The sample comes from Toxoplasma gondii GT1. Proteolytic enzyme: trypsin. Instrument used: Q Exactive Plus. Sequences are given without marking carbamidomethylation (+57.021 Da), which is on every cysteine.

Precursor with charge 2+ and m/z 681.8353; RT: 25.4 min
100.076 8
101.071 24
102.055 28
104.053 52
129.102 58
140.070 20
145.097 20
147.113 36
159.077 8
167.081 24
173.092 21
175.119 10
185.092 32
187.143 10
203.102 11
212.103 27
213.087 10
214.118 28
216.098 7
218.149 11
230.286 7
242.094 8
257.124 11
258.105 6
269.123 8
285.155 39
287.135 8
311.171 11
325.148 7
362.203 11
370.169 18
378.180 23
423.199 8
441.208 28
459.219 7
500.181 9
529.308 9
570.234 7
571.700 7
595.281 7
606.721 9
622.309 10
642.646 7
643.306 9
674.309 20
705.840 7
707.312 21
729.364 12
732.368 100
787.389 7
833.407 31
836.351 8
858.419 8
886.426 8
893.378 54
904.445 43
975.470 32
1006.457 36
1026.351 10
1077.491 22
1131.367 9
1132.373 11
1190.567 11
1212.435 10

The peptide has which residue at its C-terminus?
It is lysine (K).

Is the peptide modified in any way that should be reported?
None.

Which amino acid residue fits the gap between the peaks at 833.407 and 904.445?
Delta = 71.038; match: alanine (A) (residue mass 71.037).

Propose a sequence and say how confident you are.
ATGGTAATPSWSQK (prob. 0.99)

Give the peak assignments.
- 101.071: imm(Q)
- 129.102: y1-H2O
- 145.097: a2
- 147.113: y1
- 173.092: b2
- 212.103: b3-H2O
- 216.098: internal TGG
- 269.123: b4-H2O
- 287.135: b4
- 362.203: y3
- 370.169: b5-H2O
- 441.208: b6-H2O
- 459.219: b6
- 732.368: y6
- 833.407: y7
- 904.445: y8
- 1190.567: y12

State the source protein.
MIF4G domain-containing protein (TGGT1_269180, S7WKZ1), residues 835 to 848.

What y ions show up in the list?
y1, y3, y6, y7, y8 and y12.

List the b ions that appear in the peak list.
b2, b4 and b6.

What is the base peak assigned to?
For m/z 732.368, the assignment is y6: the last 6 residues (PSWSQK), charge 1+.